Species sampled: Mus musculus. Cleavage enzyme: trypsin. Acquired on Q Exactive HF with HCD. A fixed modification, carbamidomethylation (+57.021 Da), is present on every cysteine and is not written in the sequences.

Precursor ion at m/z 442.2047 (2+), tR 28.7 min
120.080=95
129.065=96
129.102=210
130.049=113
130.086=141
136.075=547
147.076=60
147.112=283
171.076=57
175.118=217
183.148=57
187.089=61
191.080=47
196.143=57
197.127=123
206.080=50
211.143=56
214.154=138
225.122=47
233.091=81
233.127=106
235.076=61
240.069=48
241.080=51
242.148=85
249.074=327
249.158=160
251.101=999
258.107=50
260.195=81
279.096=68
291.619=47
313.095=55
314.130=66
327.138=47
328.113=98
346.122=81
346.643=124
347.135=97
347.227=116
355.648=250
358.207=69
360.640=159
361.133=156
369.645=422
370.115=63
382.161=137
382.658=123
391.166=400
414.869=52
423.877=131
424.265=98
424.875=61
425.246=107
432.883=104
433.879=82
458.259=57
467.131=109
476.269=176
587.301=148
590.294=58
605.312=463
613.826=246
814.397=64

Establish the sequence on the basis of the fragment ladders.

The precursor m/z of 442.2047 at charge 2+ translates to a neutral mass of 882.395 Da.

y ladder, read from the C-terminal end, beginning with water plus a proton (19.018):
y1 147.112: +128.094 = K
y2 260.195: +113.083 = L/I
y3 347.227: +87.032 = S
y4 476.269: +129.042 = E
y5 605.312: +129.043 = E
Intact peptide (MH+) less the final y ion: 278.09 = a mass that would fit D + Y, or F + M, or M + M(+15.99)

Result: [278.09 Da]EESLK, incomplete where a mass is shown. L stands for leucine or isoleucine, which have the same mass.

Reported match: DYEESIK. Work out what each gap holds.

DY weighs 278.090, for the gap of 278.09.
The peptide's calculated mass is 882.397 Da.

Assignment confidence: confident, 99%
Fragment matches: y_1-H2O 129.102, y_1-NH3 130.086, immonium Y 136.075, y_1 147.112, a_2 251.101, y_2 260.195, b_2 279.096, int EES-H2O 328.113, int EES 346.122, y_3 347.227, y_4-H2O 458.259, y_4 476.269, y_5-H2O 587.301, y_5 605.312